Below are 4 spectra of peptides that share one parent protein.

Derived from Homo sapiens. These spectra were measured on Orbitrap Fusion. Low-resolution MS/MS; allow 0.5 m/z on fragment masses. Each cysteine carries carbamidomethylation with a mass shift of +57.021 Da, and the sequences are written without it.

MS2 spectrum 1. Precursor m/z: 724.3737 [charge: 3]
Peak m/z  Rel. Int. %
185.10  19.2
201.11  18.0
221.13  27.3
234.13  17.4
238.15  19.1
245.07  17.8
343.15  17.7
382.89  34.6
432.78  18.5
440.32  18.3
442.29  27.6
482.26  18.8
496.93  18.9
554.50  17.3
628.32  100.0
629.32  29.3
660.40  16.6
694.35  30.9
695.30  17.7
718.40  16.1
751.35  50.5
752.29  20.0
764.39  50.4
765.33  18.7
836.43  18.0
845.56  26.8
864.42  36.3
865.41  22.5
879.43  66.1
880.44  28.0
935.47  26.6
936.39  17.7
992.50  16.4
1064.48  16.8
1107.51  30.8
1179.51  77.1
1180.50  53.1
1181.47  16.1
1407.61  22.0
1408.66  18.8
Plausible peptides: {"AR[Label:13C(6)15N(4)]PFPDGLAEDIDK[Label:13C(6)15N(2)]GEVSAR[Label:13C(6)15N(4)]": "99%"}
Annotated peaks:
y1: 185.10
b2-NH3: 221.13
b2: 238.15
y3: 343.15
y7++: 382.89
b8++: 432.78
y8++: 440.32
y4: 442.29
b4: 482.26
y9++: 496.93
y10++: 554.50
y6: 628.32
y6 M+1: 629.32
b6: 694.35
b6 M+1: 695.30
prec-H2O+++: 718.40
b7: 751.35
b7 M+1: 752.29
y7: 764.39
y7 M+1: 765.33
a8 or y16-H2O++: 836.43
y16++: 845.56
b8: 864.42
y8: 879.43
y8 M+1: 880.44
b9: 935.47
b9 M+1: 936.39
y9: 992.50
b10: 1064.48
y10: 1107.51
b11: 1179.51
b11 M+1: 1180.50
b13: 1407.61
b13 M+1: 1408.66

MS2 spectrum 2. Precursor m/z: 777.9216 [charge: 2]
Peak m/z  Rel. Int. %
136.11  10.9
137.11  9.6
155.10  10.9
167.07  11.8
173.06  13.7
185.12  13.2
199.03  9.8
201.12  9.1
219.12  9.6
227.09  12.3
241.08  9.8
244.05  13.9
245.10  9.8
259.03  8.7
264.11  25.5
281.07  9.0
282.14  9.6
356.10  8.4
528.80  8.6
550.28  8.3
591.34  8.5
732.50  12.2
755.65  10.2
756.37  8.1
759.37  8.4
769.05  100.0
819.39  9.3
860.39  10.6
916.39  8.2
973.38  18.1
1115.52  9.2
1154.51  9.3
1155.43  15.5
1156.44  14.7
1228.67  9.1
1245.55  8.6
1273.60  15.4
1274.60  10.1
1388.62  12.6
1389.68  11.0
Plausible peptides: {"R[Label:13C(6)15N(4)]CLYASVLTAQPR[Label:13C(6)15N(4)]": "99%"}
Annotated peaks:
Imm-Y: 136.11
y1-H2O: 167.07
y1: 185.12
y2-H2O: 264.11
y2: 282.14
prec-H2O++: 769.05
b7: 860.39
b8: 973.38
y10: 1115.52
y11: 1228.67
b11: 1273.60
b11 M+1: 1274.60
y12: 1388.62
y12 M+1: 1389.68

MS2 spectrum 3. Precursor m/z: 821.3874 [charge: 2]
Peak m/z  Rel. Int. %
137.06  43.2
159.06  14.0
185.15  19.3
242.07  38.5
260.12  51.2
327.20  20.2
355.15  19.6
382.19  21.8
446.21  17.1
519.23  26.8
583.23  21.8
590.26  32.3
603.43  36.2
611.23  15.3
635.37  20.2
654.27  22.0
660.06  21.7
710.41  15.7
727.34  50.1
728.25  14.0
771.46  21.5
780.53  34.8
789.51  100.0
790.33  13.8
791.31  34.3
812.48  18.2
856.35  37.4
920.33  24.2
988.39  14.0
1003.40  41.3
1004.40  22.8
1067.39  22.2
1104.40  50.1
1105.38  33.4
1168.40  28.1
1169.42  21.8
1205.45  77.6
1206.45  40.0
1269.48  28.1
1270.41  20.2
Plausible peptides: {"TGTITTFEHAHNM[Oxidation]R[Label:13C(6)15N(4)]": "99%"}
Annotated peaks:
b2: 159.06
y1: 185.15
b3-H2O: 242.07
b3: 260.12
b4-H2O: 355.15
y3 or a5: 446.21
y4: 583.23
y10++: 635.37
y5: 654.27
y6: 791.31
prec-H2O++: 812.48
y7: 920.33
b9: 988.39
y8: 1067.39
y9: 1168.40
y9 M+1: 1169.42
y10: 1269.48
y10 M+1: 1270.41

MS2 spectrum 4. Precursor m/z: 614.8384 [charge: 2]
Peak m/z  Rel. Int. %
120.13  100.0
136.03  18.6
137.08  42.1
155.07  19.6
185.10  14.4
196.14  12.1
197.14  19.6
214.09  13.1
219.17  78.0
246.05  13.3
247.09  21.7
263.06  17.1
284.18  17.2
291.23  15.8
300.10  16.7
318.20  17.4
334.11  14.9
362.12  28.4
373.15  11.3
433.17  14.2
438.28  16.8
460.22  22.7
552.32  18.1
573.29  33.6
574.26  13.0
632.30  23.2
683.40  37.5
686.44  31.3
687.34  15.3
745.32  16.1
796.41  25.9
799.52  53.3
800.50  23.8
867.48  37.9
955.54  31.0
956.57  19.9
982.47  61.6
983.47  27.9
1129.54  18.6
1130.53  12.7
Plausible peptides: {"VFDAIMNFK[Label:13C(6)15N(2)]K[Label:13C(6)15N(2)]": "99%"}
Annotated peaks:
Imm-F: 120.13
y1-H2O: 137.08
y1: 155.07
a2: 219.17
b2: 247.09
y2: 291.23
a3: 334.11
b3: 362.12
b4: 433.17
y3: 438.28
y4: 552.32
y5: 683.40
y6: 796.41
y7: 867.48
y8: 982.47
y8 M+1: 983.47
y9: 1129.54
y9 M+1: 1130.53

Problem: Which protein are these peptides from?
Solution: Elongation factor 2 (EEF2, P13639).

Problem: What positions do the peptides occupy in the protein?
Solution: VFDAIMNFKK (300-309), TGTITTFEHAHNMR (482-495), ARPFPDGLAEDIDKGEVSAR (606-625), RCLYASVLTAQPR (727-739).

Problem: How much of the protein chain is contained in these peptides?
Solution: 7% (57 of 858 residues).